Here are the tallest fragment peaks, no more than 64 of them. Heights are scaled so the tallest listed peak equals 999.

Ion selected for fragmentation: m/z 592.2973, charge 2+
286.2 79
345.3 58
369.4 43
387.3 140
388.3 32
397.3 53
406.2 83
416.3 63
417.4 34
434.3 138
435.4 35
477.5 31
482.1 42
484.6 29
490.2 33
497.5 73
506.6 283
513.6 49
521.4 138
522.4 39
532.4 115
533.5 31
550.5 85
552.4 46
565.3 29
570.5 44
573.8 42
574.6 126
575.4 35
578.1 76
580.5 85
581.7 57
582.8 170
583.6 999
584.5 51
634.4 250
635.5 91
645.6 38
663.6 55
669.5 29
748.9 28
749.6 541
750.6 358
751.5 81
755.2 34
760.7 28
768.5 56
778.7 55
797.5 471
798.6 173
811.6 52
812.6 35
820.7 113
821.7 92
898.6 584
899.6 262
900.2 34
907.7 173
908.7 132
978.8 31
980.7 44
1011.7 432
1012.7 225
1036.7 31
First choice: TALTYIDSDGK (high, 99%)
Mods: none; Molecular formula: C51H82N12O20; Calculated monoisotopic mass: 1182.5768 Da; Error: +2.7 ppm; Explained intensity: 59%; Cleavages seen: 7 of 10; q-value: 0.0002; Measured neutral mass: 1182.580 Da; Order not fixed by the main ion series: T1-A2, S8-D9, G10-K11
What each peak is:
286.2 b3
369.4 b4-H2O
387.3 b4
406.2 y4
506.6 y9++
521.4 y5
522.4 y5 isotope
532.4 b5-H2O
533.5 b5-H2O isotope
550.5 b5
583.6 p-H2O++
634.4 y6
635.5 y6 isotope
645.6 b6-H2O
663.6 b6
778.7 b7
797.5 y7
798.6 y7 isotope
898.6 y8
899.6 y8 isotope
980.7 b9
1011.7 y9
1012.7 y9 isotope

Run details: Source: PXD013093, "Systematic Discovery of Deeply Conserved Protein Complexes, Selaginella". Source species: Selaginella moellendorffii. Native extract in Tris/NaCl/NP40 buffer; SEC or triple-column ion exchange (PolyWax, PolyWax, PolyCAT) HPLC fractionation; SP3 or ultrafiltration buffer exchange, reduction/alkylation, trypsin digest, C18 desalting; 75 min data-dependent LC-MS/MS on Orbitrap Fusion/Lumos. Recorded for this sample: run type: fraction series; material: green tissue; extract: native protein extract, size exclusion chromatography; fraction: SEC fraction 12. Digestion of the proteins employed trypsin. Instrument = Orbitrap Fusion Lumos. Low-resolution MS/MS; allow 0.5 m/z on fragment masses.